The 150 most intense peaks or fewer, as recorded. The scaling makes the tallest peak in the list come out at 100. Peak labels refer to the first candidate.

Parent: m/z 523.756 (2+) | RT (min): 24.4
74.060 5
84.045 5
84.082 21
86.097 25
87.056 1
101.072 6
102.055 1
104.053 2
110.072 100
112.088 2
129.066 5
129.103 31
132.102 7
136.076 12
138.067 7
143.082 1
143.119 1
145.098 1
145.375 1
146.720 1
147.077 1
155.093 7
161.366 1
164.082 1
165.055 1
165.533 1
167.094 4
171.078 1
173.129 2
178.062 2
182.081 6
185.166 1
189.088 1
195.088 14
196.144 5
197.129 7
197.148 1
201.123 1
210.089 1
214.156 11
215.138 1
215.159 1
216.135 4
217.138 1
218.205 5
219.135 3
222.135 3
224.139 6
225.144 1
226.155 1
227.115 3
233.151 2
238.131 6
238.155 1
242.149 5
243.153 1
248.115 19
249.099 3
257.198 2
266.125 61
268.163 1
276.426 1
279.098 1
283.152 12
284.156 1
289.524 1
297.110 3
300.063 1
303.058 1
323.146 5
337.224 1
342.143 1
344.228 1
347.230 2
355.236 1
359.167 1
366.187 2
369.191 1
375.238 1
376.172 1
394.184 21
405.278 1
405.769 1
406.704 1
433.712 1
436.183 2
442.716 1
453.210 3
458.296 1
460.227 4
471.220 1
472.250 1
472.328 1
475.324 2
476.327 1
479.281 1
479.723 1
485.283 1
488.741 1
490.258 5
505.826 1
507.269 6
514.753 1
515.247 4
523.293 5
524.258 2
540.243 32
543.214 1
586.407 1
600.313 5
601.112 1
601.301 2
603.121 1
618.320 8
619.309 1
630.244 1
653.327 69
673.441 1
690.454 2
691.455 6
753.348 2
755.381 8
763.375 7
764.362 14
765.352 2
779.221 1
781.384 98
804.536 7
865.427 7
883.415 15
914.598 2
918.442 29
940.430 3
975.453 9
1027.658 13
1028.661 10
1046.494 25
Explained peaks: 182.081 [y1 +Y] | 297.110 [y2 +D] | 453.210 [y3 +R] | 540.243 [y4 +S] | 653.327 [y5 +I] | 781.384 [y6 +Q] | 918.442 [y7 +H] | 129.066 [b2 +AG] | 266.125 [b3 +H] | 394.184 [b4 +Q] | 507.269 [b5 +I] | 865.427 [b8 +SRD] | 279.098 [y2-H2O] | 436.183 [y3-NH3] | 763.375 [y6-H2O] | 764.362 [y6-NH3] | 479.723 [y8-NH3^2+] | 248.115 [b3-H2O] | 376.172 [b4-H2O] | 101.072 [a2] | 238.131 [a3] | 366.187 [a4] | 514.753 [parent-H2O^2+] | 515.247 [parent-NH3^2+] | 167.094 [int(GH-CO)] | 173.129 [int(IS-CO)] | 195.088 [int(GH)] | 201.123 [int(IS)] | 214.156 [int(QI-CO)] | 242.149 [int(QI)] | 323.146 [int(GHQ)] | 359.167 [int(SRD)] | 472.250 [int(ISRD)] | 485.283 [int(QISR)] | 84.045 [imm Q-NH3] | 86.097 [imm L/I] | 110.072 [imm H] | 112.088 [imm R-NH3] | 136.076 [imm Y] | 215.159 [int(QI-CO) 13C] | 243.153 [int(QI) 13C]
Call: AGHQISRDY - 0.99
Elemental formula: C44H67N15O15
Calculated monoisotopic mass: 1045.4941 Da
Share of listed intensity explained: 65%
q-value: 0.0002
Order taken from the database: A1-G2

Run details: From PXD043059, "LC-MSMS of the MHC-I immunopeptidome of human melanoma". The biological material was derived from Homo sapiens. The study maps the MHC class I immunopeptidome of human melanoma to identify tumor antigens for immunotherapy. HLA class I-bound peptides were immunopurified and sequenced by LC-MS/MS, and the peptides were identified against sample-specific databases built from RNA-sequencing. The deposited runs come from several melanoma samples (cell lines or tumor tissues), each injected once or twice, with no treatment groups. Experimental condition: extract: MHC class I immunoprecipitated peptides. No enzymatic digestion preceded the measurement of these peptides. These spectra were measured on orbitrap.